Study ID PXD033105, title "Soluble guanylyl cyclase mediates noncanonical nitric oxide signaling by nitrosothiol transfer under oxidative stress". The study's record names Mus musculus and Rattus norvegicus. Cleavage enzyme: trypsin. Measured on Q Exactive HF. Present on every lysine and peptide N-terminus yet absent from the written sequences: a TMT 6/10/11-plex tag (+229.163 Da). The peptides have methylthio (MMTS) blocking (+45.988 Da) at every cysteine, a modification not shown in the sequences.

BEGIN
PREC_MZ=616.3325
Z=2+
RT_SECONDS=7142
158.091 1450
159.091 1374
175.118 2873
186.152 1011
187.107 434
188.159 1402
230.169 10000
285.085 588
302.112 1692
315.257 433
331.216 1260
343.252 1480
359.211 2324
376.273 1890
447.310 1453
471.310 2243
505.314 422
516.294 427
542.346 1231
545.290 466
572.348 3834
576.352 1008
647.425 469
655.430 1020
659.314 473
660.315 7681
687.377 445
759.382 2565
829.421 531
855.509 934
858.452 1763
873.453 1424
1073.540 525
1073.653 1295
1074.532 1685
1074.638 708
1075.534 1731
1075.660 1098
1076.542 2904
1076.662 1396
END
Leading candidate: EWDVVQAR
Match confidence: 0.99
Formula: C52[13C]4H87N14[15N]O16
Neutral mass: 1230.650 Da
Order taken from the database: Q6-A7
Fragment matches:
175.118  y1 +R
572.348  y5
687.377  y6 +D
873.453  y7 +W
359.211  b1 +E
545.290  b2 +W
660.315  b3 +D
759.382  b4 +V
858.452  b5 +V
158.091  y1-NH3
331.216  a1
302.112  internal-WD
159.091  Imm-W
230.169  cleaved tag
Looks chimeric with: LQAIAEK (2+, m/z 615.89): y1 376.273, b2 471.310, y2 505.314, b3 542.346, y3 576.352, b4 655.430, b6 855.509